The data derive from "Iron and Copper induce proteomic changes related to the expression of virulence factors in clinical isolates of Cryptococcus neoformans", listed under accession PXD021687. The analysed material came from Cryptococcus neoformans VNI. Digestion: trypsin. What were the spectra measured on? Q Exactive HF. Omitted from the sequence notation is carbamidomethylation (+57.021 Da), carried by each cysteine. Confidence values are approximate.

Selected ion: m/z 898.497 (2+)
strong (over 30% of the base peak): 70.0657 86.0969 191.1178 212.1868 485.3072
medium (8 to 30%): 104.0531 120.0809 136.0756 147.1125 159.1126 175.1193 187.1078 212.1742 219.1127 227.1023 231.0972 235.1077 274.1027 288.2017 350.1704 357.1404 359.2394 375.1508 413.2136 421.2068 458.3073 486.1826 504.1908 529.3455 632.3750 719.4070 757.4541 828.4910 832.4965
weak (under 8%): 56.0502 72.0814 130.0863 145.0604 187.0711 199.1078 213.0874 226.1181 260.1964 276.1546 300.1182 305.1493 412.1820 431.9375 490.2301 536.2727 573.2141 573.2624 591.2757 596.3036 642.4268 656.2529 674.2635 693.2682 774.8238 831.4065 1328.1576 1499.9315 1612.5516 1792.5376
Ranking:
1) SVYASTLEILSFPQIK (0.99)
Calculated monoisotopic mass: 1794.9768 Da
Intensity explained: 44%
Backbone bonds with an ion: 9 of 15
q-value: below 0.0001
Source protein: ATP-citrate synthase (CNAG_04640, J9W0K1)
Organism: Cryptococcus neoformans
Measured neutral mass: 1794.979 Da
Explained peaks: 147.1125 (y1 +K), 260.1964 (y2 +I), 485.3072 (y4 +PQ), 632.3750 (y5 +F), 719.4070 (y6 +S), 832.4965 (y7 +L), 187.1078 (b2 +SV), 350.1704 (b3 +Y), 421.2068 (b4 +A), 130.0863 (y1-NH3), 490.2301 (b5-H2O), 591.2757 (b6-H2O), 159.1126 (a2), 226.1181 (PQ internal), 235.1077 (YA internal), 70.0657 (imm(P)), 72.0814 (imm(V)), 86.0969 (imm(L/I)), 120.0809 (imm(F)), 136.0756 (imm(Y))
Looks chimeric with: SGETESTYIADLAVALR (2+), giving 145.0604 (b2), 175.1193 (y1), 274.1027 (b3), 288.2017 (y2), 359.2394 (y3), 375.1508 (b4), 458.3073 (y4), 504.1908 (b5), 529.3455 (y5), 642.4268 (y6), 757.4541 (y7), 828.4910 (y8)